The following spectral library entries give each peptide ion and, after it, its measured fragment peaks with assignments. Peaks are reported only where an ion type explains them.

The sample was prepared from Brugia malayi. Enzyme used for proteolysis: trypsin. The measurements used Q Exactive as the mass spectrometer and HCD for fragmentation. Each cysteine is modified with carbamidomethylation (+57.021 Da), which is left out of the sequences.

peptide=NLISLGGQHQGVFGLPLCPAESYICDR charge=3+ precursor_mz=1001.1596
[200.139, 999] "a_2"
[1110.485, 887] "y_9"
[183.149, 713] "internal LP-CO"
[228.133, 609] "b_2"
[110.071, 582] "imm(H)"
[120.081, 491] "imm(F)"
[741.331, 477] "y_12^2 13C"
[211.143, 453] "internal LP"
[740.831, 391] "y_12^2"
[371.173, 383] "internal PLC"
[136.075, 370] "imm(Y)"
[133.043, 365] "imm(C(cam))"
[175.118, 342] "y_1"
[341.217, 312] "b_3"
[1481.653, 299] "y_12 13C"
[183.112, 298] "internal IS-H2O"
[635.760, 283] "y_10^2"
[1480.646, 273] "y_12"
[1521.814, 269] "b_15"
[813.353, 259] "y_6"
[141.102, 240] "internal PA-CO"
[169.097, 231] "internal PA"
[173.128, 221] "internal IS-CO"
[1270.519, 206] "y_10"
[329.126, 187] "internal CPA"
[761.406, 176] "b_15^2"
[298.139, 171] "internal PAE"
[450.175, 164] "y_3"
[201.123, 157] "internal IS"
[555.746, 152] "y_9^2"
[942.394, 144] "y_7"
[563.259, 139] "y_4"
[266.124, 134] "internal QH"
[410.238, 132] "b_4-H2O"
[704.867, 126] "b_14^2"
[726.318, 110] "y_5"
[101.071, 108] "imm(Q)"
[1013.427, 103] "y_8"
[433.148, 103] "y_3-NH3"
[158.092, 90] "y_1-NH3"
[285.155, 85] "internal QGV"
Confidence: 0.99

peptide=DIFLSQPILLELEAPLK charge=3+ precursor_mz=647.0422
[120.080, 999] "imm(F)"
[201.122, 539] "a_2"
[183.148, 217] "internal PI-CO"
[129.102, 199] "y_1-H2O"
[357.248, 164] "y_3"
[229.117, 154] "b_2"
[147.112, 121] "y_1"
[211.143, 119] "internal PI"
[799.452, 109] "y_7"
[376.184, 106] "b_3"
[428.284, 100] "y_4"
[130.086, 99] "y_1-NH3"
[1025.621, 95] "y_9"
[141.101, 94] "internal AP-CO"
[912.539, 93] "y_8"
[670.409, 92] "y_6"
[101.071, 82] "imm(Q)"
[233.164, 82] "internal IF-CO"
[261.159, 80] "internal IF"
[1235.747, 72] "y_11"
[227.174, 65] "internal IL"
[243.133, 64] "internal LE"
[102.055, 63] "imm(E)"
[215.138, 62] "internal LE-CO"
[557.327, 58] "y_5"
[199.180, 47] "internal IL-CO"
[324.226, 43] "internal PIL"
[169.096, 42] "internal AP"
[260.195, 41] "y_2"
[704.356, 37] "b_6"
[356.215, 34] "internal LLE"
[201.086, 31] "internal EA"
[216.097, 31] "internal SQ"
[476.246, 30] "internal FLSQ"
[539.317, 30] "y_5-H2O"
Confidence: 0.99

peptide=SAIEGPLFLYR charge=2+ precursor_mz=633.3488
[865.488, 999] "y_7"
[994.531, 689] "y_8"
[120.080, 385] "imm(F)"
[136.075, 340] "imm(Y)"
[131.081, 337] "a_2"
[808.468, 312] "y_6"
[159.076, 310] "b_2"
[175.118, 305] "y_1"
[155.081, 288] "internal GP"
[183.148, 219] "internal PL-CO"
[272.159, 215] "b_3"
[127.086, 212] "internal GP-CO"
[215.138, 177] "internal IE-CO"
[243.133, 169] "internal IE"
[598.333, 168] "y_4"
[211.143, 144] "internal PL"
[451.263, 121] "y_3"
[266.112, 112] "internal EGP-H2O"
[233.164, 107] "internal LF-CO"
[268.164, 99] "internal GPL"
[338.182, 97] "y_2"
[976.518, 93] "y_8-H2O"
[157.133, 91] "internal AI-CO"
[321.154, 90] "y_2-NH3"
[284.122, 86] "internal EGP"
[261.158, 73] "internal LF"
[102.055, 71] "imm(E)"
[158.092, 67] "y_1-NH3"
[1107.610, 66] "y_9"
[711.415, 62] "y_5"
[358.210, 59] "internal PLF"
[185.128, 57] "internal AI"
[187.071, 55] "internal EG"
[401.200, 48] "b_4"
[440.210, 44] "b_5-H2O"
Confidence: 0.99